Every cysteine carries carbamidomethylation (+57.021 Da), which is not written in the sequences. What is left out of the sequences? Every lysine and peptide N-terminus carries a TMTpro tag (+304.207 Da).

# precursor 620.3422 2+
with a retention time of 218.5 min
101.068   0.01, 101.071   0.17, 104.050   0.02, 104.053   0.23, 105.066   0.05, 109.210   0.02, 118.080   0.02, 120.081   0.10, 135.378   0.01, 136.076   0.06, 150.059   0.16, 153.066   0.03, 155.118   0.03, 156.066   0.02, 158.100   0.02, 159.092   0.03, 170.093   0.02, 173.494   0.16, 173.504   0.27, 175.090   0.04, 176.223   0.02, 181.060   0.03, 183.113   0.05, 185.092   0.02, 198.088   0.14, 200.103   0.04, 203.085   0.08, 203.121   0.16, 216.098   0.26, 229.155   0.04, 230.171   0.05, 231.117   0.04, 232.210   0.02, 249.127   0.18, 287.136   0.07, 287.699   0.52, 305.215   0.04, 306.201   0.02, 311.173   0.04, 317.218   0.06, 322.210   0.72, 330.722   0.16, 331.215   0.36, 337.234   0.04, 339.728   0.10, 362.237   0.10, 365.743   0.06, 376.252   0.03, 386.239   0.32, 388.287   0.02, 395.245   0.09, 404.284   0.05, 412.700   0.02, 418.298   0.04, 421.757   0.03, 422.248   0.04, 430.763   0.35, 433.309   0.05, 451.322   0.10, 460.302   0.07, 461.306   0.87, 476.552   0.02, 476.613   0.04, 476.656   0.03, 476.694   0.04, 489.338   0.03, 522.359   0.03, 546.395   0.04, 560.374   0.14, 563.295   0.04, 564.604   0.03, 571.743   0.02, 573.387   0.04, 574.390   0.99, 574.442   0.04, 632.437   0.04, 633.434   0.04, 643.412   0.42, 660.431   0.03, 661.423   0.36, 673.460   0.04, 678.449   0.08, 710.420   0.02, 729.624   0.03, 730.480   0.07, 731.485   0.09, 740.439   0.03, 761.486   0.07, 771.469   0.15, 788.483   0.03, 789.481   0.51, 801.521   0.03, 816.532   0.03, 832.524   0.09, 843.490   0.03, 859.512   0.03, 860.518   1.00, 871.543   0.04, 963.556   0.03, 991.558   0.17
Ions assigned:
m/z 150.059: y1 +M
m/z 249.127: y2 +V
m/z 362.237: b1 +G
m/z 461.306: b2 +V
m/z 574.390: b3 +L
m/z 661.423: b4 +S
m/z 789.481: b5 +Q
m/z 860.518: b6 +A
m/z 991.558: b7 +M
m/z 231.117: y2-H2O
m/z 643.412: b4-H2O
m/z 771.469: b5-H2O
m/z 843.490: b6-NH3
m/z 433.309: a2
m/z 546.395: a3
m/z 761.486: a5
m/z 832.524: a6
m/z 175.090: int. AM-CO
m/z 198.088: int. SQ-H2O
m/z 200.103: int. QA
m/z 203.085: int. AM
m/z 216.098: int. SQ
m/z 287.136: int. SQA
m/z 101.071: immonium Q
m/z 104.053: immonium M
m/z 305.215: cleaved tag
Possible sequences:
1. GVLSQAMVM, probability 0.99
Chemical formula: C47[13C]7H95N11[15N]2O15S2
Calculated mass: 1238.6688 Da
Mass error: +0.9 ppm
Cleavages seen: 8 of 8
Protein: Aminoacyl tRNA synthase complex-interacting multifunctional protein 1 (Aimp1, P31230)
Protein positions: 218-226
Measured neutral mass: 1238.670 Da
Stretches of unproven order: none

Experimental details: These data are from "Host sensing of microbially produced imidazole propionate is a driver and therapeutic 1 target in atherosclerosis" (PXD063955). organism=Mus musculus. The peptides result from digestion with trypsin. MS2 spectra: HCD, acquired on Orbitrap Fusion.